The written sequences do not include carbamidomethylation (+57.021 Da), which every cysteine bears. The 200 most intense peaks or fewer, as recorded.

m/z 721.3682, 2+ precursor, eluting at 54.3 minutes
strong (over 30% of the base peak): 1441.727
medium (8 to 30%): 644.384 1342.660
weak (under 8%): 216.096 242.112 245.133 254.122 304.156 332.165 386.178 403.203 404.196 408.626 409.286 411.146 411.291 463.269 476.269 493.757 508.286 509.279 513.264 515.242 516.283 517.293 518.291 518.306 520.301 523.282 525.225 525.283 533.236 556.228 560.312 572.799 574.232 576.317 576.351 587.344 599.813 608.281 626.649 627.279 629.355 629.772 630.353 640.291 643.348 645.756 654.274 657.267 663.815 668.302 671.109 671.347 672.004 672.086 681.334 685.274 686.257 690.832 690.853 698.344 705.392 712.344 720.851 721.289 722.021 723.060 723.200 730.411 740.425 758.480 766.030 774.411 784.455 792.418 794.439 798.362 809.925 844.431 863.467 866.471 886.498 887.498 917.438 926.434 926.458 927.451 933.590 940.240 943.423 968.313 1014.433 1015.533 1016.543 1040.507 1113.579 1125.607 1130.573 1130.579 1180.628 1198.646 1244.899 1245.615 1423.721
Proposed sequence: VPDDEEIKINNR
Confidence in the match: 0.99
Molecular formula: C60H100N18O23
Monoisotopic mass: 1440.7209 Da
Share of listed intensity explained: 60%
Protein match: Ribosomal RNA small subunit methyltransferase H (rsmH, A5FIX6)
Taxon: Flavobacterium johnsoniae
Neutral mass: 1440.722 Da
Residues whose order the peaks leave open: N10-R12
Fragment ions: {"386.178": "y3-NH3", "403.203": "y3", "508.286": "y8^2", "516.283": "y4", "556.228": "b5", "644.384": "y5", "685.274": "b6", "798.362": "b7", "886.498": "y7", "926.434": "b8", "1015.533": "y8", "1016.543": "y8 13C", "1130.579": "y9", "1245.615": "y10", "1342.660": "y11", "1441.727": "parent"}

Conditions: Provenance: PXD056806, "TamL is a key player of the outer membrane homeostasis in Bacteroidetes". organism=Flavobacterium johnsoniae. The sample was digested using trypsin. MS instrument: timsTOF Pro.